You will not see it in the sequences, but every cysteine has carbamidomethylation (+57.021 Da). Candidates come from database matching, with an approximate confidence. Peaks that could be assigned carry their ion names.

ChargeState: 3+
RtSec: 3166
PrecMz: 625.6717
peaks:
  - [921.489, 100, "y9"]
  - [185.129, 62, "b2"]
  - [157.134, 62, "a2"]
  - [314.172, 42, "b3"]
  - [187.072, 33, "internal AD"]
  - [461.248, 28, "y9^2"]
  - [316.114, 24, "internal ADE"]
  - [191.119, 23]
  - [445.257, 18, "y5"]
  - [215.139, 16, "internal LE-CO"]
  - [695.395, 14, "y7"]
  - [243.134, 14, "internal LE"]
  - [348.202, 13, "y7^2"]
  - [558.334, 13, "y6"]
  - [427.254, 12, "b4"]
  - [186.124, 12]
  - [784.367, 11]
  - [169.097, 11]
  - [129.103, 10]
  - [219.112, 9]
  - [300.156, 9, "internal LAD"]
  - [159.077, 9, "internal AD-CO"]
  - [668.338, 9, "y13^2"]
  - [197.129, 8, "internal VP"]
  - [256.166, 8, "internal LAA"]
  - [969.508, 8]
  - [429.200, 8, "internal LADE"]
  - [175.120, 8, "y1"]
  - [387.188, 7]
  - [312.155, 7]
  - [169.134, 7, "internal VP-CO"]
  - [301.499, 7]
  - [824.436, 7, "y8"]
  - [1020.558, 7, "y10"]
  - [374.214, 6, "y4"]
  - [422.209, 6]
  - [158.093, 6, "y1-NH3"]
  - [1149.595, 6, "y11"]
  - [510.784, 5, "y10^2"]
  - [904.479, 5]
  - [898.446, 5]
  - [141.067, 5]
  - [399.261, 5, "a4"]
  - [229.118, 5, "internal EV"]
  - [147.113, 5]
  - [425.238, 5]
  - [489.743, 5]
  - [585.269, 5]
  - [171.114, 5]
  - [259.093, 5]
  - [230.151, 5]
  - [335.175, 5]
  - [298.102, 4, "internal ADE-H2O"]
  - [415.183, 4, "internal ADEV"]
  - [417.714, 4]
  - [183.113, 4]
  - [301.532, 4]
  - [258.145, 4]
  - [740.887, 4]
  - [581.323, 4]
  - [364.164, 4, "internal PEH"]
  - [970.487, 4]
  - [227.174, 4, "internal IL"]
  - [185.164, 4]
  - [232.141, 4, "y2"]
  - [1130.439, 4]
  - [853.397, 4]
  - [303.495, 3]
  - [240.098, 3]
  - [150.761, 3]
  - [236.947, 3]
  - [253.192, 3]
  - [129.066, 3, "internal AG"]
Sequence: ALEILADEVPEHLAAAGR
How sure: 85%
Alternatives: none of these 15%
Elemental formula: C82H135N23O27; Monoisotopic mass: 1873.9898 Da; Mass error: +1.9 ppm; Intensity explained: 73%; Backbone bonds with an ion: 14 of 17; Observed mass: 1873.993 Da; Residues the ladder does not order: A1-L2, A6-D7

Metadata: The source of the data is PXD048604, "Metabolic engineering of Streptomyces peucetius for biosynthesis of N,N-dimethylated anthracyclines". Species: Streptomyces peucetius subsp. caesius. Digested with trypsin. Instrument and fragmentation method: Q Exactive HF, HCD.